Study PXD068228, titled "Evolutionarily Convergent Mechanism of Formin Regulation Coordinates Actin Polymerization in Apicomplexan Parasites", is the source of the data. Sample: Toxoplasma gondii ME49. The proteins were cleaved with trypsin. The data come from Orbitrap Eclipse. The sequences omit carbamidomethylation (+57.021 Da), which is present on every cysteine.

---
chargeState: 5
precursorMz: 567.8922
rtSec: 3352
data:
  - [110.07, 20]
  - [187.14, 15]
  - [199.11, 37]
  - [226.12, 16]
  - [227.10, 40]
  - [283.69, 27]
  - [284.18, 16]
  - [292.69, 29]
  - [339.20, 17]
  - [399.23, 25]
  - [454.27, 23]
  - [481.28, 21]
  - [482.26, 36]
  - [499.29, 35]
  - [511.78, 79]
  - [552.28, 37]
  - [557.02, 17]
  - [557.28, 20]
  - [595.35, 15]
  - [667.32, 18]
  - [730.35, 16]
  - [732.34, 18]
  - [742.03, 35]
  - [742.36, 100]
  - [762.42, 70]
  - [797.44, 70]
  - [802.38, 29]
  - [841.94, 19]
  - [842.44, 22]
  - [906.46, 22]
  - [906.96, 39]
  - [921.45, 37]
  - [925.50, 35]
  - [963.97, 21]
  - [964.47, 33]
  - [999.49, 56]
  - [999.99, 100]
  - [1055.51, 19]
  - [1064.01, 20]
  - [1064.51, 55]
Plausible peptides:
#1 QKEIIPEADESVRPQHSEPLTFER, probability 90%
PTMs: none
Chemical formula: C123H195N35O42
Monoisotopic mass: 2834.4199 Da
Mass error: +1.7 ppm
Share of listed intensity explained: 47%
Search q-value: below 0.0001
From protein: Uncharacterized protein (TGME49_217680, S8EUV4)
Organism: Toxoplasma gondii
Order not fixed by the main ion series: Q1-I4, S11-E18, P19-L20, F22-R24
Explained peaks:
mz,ion
999.99,y17(2+) isotope
762.42,y6
999.49,y17(2+)
906.96,y15(2+) isotope
552.28,y4
482.26,b4-17
499.29,b4
742.03,y19(3+)
964.47,b17-17(2+)
842.44,y14(2+) isotope
906.46,y15(2+)
481.28,b4-18
963.97,y16(2+)
1064.01,y18(2+)
110.07,immonium H
841.94,y14(2+)
1055.51,y18-17(2+)
226.12,y3(2+)
595.35,b5-17